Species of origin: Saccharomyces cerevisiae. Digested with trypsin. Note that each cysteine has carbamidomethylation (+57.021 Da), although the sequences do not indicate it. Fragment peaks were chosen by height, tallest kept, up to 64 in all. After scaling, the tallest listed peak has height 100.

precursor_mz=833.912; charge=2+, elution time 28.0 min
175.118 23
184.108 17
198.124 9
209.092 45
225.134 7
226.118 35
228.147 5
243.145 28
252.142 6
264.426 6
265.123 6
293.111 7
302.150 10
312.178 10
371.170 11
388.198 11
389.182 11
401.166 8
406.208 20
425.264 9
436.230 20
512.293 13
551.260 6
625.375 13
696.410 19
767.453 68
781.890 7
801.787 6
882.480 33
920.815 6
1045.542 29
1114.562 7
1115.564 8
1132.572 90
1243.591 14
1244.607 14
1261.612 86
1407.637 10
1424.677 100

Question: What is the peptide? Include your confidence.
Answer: NKYESYDAALSLHR [confident]

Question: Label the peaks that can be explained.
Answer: [(175.12, "y1"), (225.13, "b2-H2O"), (226.12, "b2-NH3"), (243.15, "b2"), (293.11, "int. YE"), (312.18, "y2"), (388.20, "b3-H2O"), (389.18, "b3-NH3"), (406.21, "b3"), (425.26, "y3"), (512.29, "y4"), (625.38, "y5"), (696.41, "y6"), (767.45, "y7"), (882.48, "y8"), (1045.54, "y9"), (1114.56, "y10-H2O"), (1115.56, "y10-H2O M+1"), (1132.57, "y10"), (1243.59, "y11-H2O"), (1261.61, "y11"), (1407.64, "y12-NH3"), (1424.68, "y12")]

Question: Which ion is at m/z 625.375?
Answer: m/z 625.375 is assigned as y5, that is, the last 5 residues (LSLHR), charge 1+.

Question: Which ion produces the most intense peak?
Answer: You are looking at y12 at m/z 1424.677, which corresponds to the last 12 residues (YESYDAALSLHR), charge 1+.